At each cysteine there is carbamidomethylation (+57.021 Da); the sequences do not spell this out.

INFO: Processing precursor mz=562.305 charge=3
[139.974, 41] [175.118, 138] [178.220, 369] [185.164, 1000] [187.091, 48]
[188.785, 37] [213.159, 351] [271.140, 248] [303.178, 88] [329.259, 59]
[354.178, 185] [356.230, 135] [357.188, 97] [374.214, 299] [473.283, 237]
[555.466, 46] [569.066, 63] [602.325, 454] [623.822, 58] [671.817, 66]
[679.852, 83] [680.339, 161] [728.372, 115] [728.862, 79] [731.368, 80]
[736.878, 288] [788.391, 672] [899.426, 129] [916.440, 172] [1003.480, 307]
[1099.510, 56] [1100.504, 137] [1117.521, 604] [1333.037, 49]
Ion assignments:
y1	175.118
a2	185.164
b2	213.159
y2	303.178
internal LK[+114.0429]	356.230
y3-NH3	357.188
y3	374.214
y4	473.283
y5	602.325
y11-NH3++	671.817
y11++	680.339
y6	731.368
y12++	736.878
y7	788.391
y8-NH3	899.426
y8	916.440
y9	1003.480
y10-H2O	1099.510
y10-NH3	1100.504
y10	1117.521
Ranked matches:
- VILK[+114.0429]NSQGEEVAQR [99%]
Elemental formula: C70H121N23O25
Theoretical neutral mass: 1683.8904 Da
Matched intensity: 79%
Bond coverage: 12 of 13
Residues whose order the peaks leave open: V1-I2

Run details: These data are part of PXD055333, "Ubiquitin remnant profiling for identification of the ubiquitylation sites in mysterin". Sample species: Homo sapiens. Sample details: strain: HEK293T; material: cells; genotype: mysterin ATPase mutant (K2426A/K2775A) overexpression; extract: K-ε-GG ubiquitin remnant peptide enrichment. The enzyme used for digestion was trypsin. MS instrument: Orbitrap Fusion Lumos | fragmentation: HCD.